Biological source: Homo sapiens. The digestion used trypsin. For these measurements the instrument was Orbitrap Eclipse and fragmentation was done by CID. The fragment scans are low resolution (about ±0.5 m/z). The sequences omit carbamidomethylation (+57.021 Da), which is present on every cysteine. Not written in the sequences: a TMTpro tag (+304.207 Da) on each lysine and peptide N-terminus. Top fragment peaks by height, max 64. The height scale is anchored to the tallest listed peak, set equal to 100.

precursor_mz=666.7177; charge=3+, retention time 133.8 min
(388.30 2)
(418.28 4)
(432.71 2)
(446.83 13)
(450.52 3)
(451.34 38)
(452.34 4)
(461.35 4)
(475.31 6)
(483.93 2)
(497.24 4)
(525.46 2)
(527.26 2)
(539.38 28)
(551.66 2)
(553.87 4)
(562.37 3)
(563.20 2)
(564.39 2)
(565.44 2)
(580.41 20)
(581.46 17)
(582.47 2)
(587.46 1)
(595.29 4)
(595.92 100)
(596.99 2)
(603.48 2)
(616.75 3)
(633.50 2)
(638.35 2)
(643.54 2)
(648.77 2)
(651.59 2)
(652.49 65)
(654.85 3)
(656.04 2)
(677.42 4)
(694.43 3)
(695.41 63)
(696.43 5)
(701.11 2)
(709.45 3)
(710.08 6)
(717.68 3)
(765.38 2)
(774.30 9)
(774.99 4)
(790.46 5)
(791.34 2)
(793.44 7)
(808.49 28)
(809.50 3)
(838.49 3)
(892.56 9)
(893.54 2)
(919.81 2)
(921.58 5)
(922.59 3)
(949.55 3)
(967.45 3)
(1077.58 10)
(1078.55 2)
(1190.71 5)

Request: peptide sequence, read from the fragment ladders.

In neutral form, the 3+ precursor at m/z 666.7177 has a mass of 1997.131 Da.

y ladder (C-terminus first), start = water + proton (19.018):
y1 451.34: +432.32 = K(+304.21)
y2 580.41: +129.07 = E
y3 695.41: +115.00 = D
y4 808.49: +113.08 = L/I
y5 921.58: +113.09 = L/I
Mass difference, last y ion to MH+: 1076.56 = a gap, not read here

Reading the b ions from the N-terminus, with a proton (1.007) as the start:
b1 418.28: +417.27 = L/I with the terminal +304.21
b(n) 793.44: +375.16 = a gap, not read here
b(n) 892.56: +99.12 = V
b(n) 949.55: +56.99 = G
b(n) 1077.58: +128.03 = Q
b(n) 1190.71: +113.13 = L/I

Putting the steps together: L(375.16 Da)VGQLLDEK. This is not a full sequence. L stands for leucine or isoleucine, which have the same mass.

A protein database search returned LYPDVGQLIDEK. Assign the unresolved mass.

375.16: YPD, 375.143 by calculation
Calculated mass 1997.133 Da; observed 1997.131 Da.

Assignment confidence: high, 99%
Marked peaks:
b1 418.28
b5^2 446.83
y1 451.34
y1 iso1 452.34
y5^2 461.35
b6^2 475.31
y6^2 525.46
b7^2 539.38
y7^2 553.87
y2-18 562.37
y2 580.41
b8^2 595.92
b9^2 652.49
y3-18 677.42
y3 695.41
y3 iso1 696.43
y10^2 709.45
b11^2 774.30
y4-18 790.46
y4-18 iso1 791.34
b4 793.44
y4 808.49
y4 iso1 809.50
b5 892.56
b5 iso1 893.54
y5 921.58
y5 iso1 922.59
b6 949.55
b7 1077.58
b7 iso1 1078.55
b8 1190.71